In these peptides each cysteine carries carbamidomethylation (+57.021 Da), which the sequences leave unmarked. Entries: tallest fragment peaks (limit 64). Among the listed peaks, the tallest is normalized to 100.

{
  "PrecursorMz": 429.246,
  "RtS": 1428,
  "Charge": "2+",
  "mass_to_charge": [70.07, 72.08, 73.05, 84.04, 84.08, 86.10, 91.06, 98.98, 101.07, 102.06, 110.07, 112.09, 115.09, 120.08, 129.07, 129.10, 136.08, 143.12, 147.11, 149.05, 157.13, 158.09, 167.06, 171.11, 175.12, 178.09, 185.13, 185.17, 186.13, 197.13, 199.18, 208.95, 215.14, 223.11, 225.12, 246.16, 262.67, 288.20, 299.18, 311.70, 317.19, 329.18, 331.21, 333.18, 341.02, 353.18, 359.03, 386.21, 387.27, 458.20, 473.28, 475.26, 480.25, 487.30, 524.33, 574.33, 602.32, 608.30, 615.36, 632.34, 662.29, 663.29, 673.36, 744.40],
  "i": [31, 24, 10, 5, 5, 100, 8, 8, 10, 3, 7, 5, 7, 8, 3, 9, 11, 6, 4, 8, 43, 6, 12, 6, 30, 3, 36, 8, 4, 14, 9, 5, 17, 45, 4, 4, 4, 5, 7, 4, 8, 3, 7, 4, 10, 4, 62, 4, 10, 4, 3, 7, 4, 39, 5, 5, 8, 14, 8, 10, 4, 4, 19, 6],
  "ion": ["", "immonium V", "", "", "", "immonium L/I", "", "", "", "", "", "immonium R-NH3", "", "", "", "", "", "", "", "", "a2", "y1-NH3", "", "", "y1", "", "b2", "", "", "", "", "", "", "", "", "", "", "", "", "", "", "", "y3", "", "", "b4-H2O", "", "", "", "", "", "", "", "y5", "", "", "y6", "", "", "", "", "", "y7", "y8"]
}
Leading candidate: LAADGVGVR
Probability: 99%
Also possible: none
Mods: none | Elemental formula: C36H64N12O12 | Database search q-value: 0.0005 | Protein match: Nucleotide-binding protein FRAAL4592 (FRAAL4592, Q0RH01) | Species: Frankia alni

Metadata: The origin of the sample is Frankia alni ACN14a. Experimental condition: strain: ACN14a. Digestion: trypsin. Instrument for these spectra: Q Exactive.